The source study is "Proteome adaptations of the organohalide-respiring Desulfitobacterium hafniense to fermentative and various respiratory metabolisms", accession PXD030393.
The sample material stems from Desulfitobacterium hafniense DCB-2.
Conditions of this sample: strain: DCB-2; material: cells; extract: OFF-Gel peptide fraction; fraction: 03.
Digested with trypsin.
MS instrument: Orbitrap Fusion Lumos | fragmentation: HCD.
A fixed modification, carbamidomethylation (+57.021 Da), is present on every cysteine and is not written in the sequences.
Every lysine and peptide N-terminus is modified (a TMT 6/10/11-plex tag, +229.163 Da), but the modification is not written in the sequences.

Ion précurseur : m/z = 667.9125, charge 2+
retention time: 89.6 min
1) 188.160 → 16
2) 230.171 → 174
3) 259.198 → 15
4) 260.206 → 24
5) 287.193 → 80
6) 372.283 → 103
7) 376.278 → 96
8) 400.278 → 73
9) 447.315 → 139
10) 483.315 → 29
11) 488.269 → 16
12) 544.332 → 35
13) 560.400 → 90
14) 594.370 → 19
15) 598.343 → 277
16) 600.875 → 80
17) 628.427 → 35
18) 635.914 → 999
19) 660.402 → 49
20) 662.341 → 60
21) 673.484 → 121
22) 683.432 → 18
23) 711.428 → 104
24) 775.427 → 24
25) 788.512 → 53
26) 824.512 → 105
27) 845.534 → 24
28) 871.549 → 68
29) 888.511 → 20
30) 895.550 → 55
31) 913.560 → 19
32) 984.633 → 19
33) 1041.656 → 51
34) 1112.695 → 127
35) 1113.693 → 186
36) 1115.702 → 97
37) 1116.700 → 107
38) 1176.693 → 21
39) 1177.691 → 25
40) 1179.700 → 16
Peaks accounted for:
376.278  y1 +K
447.315  y2 +A
560.400  y3 +I
673.484  y4 +I
788.512  y5 +D
287.193  b1 +G
400.278  b2 +L
662.341  b4 +M(+15.99)D
775.427  b5 +I
888.511  b6 +I
871.549  y6-CH4SO
984.633  y7-CH4SO
483.315  b3-CH4SO
598.343  b4-CH4SO
711.428  b5-CH4SO
824.512  b6-CH4SO
895.550  b7-CH4SO
259.198  a1
372.283  a2
635.914  precursor-CH4SO^2
230.171  tag ion
Best hit: GLM(+15.99)DIIAK (secure)
Elemental formula: C54[13C]8H109N11[15N]2O16S
Explained intensity: 74%
Backbone bonds with an ion: 7 of 7
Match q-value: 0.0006
Protein match: Hydrogen:quinone oxidoreductase (Dhaf_2742, B8FWF6)
Observed mass: 1333.810 Da
Order taken from the database: none